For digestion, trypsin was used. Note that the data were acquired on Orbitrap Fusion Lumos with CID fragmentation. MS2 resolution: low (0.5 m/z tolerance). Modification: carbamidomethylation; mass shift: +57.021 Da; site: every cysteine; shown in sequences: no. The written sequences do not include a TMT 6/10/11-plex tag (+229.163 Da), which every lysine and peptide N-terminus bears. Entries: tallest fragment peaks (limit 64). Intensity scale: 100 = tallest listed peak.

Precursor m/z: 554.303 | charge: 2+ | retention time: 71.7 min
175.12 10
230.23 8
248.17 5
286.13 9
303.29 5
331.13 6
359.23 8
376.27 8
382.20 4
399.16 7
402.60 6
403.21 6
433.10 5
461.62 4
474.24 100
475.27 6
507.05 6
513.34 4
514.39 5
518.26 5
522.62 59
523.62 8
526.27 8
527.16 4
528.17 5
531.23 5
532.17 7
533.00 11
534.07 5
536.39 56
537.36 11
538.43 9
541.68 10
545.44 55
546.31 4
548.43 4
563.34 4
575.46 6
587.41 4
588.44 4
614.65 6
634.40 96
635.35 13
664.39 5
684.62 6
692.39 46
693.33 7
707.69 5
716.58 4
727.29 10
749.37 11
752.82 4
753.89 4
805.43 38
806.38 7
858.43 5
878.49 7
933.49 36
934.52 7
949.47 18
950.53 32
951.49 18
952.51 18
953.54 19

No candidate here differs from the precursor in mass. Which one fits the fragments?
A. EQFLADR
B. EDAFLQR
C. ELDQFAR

The answer is B, EDAFLQR.

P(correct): 0.98
Peaks accounted for: 175.12 y1; 303.29 y2; 563.34 y4; 634.40 y5; 749.37 y6; 359.23 b1; 474.24 b2; 692.39 b4; 805.43 b5; 933.49 b6; 286.13 y2-17; 399.16 y3-17; 331.13 a1; 664.39 a4; 545.44 precursor-18^2; 475.27 b2 isotope; 635.35 y5 isotope; 693.33 b4 isotope; 806.38 b5 isotope; 934.52 b6 isotope